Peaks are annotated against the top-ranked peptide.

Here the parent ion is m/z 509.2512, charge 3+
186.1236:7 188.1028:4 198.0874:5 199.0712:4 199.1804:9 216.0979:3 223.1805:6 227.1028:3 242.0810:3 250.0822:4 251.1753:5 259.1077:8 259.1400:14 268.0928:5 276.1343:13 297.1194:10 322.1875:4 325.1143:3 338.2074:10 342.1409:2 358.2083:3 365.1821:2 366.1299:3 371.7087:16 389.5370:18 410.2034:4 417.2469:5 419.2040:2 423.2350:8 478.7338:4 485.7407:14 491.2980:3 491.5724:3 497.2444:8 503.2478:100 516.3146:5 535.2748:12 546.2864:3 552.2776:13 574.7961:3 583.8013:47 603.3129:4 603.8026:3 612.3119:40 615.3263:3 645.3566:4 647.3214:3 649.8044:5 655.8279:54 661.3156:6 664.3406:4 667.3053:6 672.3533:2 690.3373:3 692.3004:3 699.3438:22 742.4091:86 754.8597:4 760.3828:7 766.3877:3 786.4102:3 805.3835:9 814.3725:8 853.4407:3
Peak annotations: 503.25 [parent-H2O+++]; 655.83 [y11++]; 583.80 [y9++]; 612.31 [y10++]; 699.34 [y12++]; 485.74 [y7++]; 552.28 [y4]; 535.27 [y8++]; 423.24 [y3]; 814.37 [y6]; 667.31 [y5]; 198.09 [b2-H2O]; 199.07 [b2-NH3]; 478.73 [b9-H2O++]; 603.31 [y10-H2O++]; 188.10 [a2]; 322.19 [y2]; 574.80 [y9-H2O++]; 216.10 [b2]; 647.32 [y11-NH3++]; 690.34 [y12-H2O++]; 615.33 [internal-PVRFD]; 603.80 [y10-NH3++]; 419.20 [internal-RFD]; 342.14 [b4-H2O]
Best match: QSSGPVRFDETFR
P(correct): 99%
Mods: none; Theoretical neutral mass: 1524.7321 Da; Precursor mass error: -0.2 ppm; Share of listed intensity explained: 54%; Backbone bonds with an ion: 11 of 12; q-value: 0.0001; Protein's organism: Chaetomium thermophilum; Observed mass: 1524.732 Da; Order not shown by the fragments: F12-R13

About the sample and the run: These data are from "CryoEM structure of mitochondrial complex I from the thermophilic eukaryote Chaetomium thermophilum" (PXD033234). The sample originates from Thermochaetoides thermophila. Sample conditions: material: purified mitochondrial complex I. Proteins were cut into peptides with trypsin. Fragmentation: HCD; instrument: Orbitrap Fusion Lumos.